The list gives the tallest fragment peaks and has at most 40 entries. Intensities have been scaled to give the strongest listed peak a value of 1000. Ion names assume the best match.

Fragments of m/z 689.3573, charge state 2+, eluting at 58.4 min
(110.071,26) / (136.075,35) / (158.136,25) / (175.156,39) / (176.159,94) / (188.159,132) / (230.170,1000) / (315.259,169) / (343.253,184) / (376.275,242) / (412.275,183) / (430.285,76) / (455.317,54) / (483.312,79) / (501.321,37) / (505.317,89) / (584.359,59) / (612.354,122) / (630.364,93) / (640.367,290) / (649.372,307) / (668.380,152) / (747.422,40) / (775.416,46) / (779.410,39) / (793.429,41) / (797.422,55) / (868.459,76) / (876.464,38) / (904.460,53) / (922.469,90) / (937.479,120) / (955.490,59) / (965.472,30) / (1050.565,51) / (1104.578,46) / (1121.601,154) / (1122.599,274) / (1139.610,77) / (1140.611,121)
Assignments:
376.275 → y1 +K[TMT6plex]
505.317 → y2 +E
668.380 → y3 +Y
797.422 → y4 +E
868.459 → y5 +A
343.253 → b1 +[TMT6plex]-L
779.410 → y4-H2O
937.479 → y6-H3PO4
412.275 → b2-H3PO4
483.312 → b3-H3PO4
612.354 → b4-H3PO4
775.416 → b5-H3PO4
904.460 → b6-H3PO4
315.259 → a1
640.367 → precursor-H3PO4²⁺
136.075 → immonium Y
230.170 → intact tag
Putative peptide: [TMT6plex]-LS[Phospho]AEYEK[TMT6plex]
Assignment confidence: almost certain, 99%
Elemental formula: C53[13C]8H99N10[15N]2O21P | Calculated mass: 1376.6994 Da | Bond coverage: 6 of 6 | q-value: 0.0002 | Protein: A-kinase anchor protein 12 (AKAP12, Q02952) | Location: 370-376 | Species: Homo sapiens | Observed mass: 1376.700 Da | Residues the ladder does not order: none

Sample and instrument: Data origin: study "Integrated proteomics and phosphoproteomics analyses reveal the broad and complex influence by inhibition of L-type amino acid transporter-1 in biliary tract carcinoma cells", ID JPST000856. This one is from Homo sapiens. Conditions of this sample: strain: KKU-213; material: biliary tract cancer cells; extract: IMAC phosphopeptide enrichment. Digestion: trypsin. Mass spectrometer: Q Exactive.